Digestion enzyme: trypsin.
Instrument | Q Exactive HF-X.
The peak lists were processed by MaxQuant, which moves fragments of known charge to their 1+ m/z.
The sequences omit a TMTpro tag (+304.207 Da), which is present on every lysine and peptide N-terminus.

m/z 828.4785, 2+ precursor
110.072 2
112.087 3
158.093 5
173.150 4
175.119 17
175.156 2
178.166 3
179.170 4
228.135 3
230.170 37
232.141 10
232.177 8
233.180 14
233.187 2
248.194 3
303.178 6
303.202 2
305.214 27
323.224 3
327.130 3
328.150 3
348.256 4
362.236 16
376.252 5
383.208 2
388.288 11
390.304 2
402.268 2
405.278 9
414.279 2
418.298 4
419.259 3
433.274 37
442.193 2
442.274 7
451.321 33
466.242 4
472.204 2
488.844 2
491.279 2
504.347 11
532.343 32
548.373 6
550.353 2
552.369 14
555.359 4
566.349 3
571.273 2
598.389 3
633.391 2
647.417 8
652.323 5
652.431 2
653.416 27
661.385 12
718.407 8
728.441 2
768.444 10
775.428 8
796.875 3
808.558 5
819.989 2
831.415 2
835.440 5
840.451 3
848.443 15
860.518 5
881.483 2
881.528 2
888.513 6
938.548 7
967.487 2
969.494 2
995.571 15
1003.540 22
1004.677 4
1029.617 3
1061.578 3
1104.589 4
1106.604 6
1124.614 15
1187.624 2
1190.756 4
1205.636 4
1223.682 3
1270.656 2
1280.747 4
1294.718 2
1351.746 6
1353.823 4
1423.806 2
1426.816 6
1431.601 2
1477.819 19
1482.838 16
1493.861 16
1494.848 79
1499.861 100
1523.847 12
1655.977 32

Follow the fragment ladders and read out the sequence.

The neutral mass calculated from the precursor m/z 828.4785 and charge 2+ is 1654.942 Da.

y fragments, read from the C-terminus, starting with one water and one proton (19.018):
y1 451.321: +432.303 = K(+304.21)
y2 552.369: +101.048 = T
y3 653.416: +101.047 = T
y4 768.444: +115.028 = D
y5 881.528: +113.084 = L/I
y6 938.548: +57.020 = G
y7 995.571: +57.023 = G
y8 1124.614: +129.043 = possibly E
y9 1223.682: +99.068 = V
y10 1294.718: +71.036 = A
What is left from the last y ion to MH+: 361.23 = G with the terminal +304.21

From the N-terminus, the b series, with one proton (1.007) as its origin:
b1 362.236: +361.229 = G with the terminal +304.21
b2 433.274: +71.038 = A
b3 532.343: +99.069 = V
b4 661.385: +129.042 = possibly E
b5 718.407: +57.022 = G
b6 775.428: +57.021 = G
b7 888.513: +113.085 = L/I
b8 1003.540: +115.027 = D
b9 1104.589: +101.049 = T
b10 1205.636: +101.047 = T
MH+ less water exceeds the last b ion by 432.30, corresponding to K(+304.21)

These steps get as far as GAV(129.042 Da)GGLDTTK, leaving the gaps open. L stands for leucine or isoleucine, which have the same mass.

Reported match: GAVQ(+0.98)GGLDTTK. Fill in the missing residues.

129.042 Da is Q(+0.98), whose residues add up to 129.043.
The peptide's calculated mass is 1654.939 Da.

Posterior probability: 99%
What each peak is: 451.321 (y1+); 552.369 (y2+); 653.416 (y3+); 768.444 (y4+); 881.528 (y5+); 938.548 (y6+); 995.571 (y7+); 1124.614 (y8+); 1223.682 (y9+); 1294.718 (y10+); 362.236 (b1+); 433.274 (b2+); 532.343 (b3+); 661.385 (b4+); 718.407 (b5+); 775.428 (b6+); 888.513 (b7+); 1003.540 (b8+); 1104.589 (b9+); 1205.636 (b10+); 1106.604 (y8-H2O+); 1187.624 (b10-H2O+); 405.278 (a2+); 504.347 (a3+); 633.391 (a4+); 860.518 (a7+); 228.135 (int(GGL)); 305.214 (tag ion)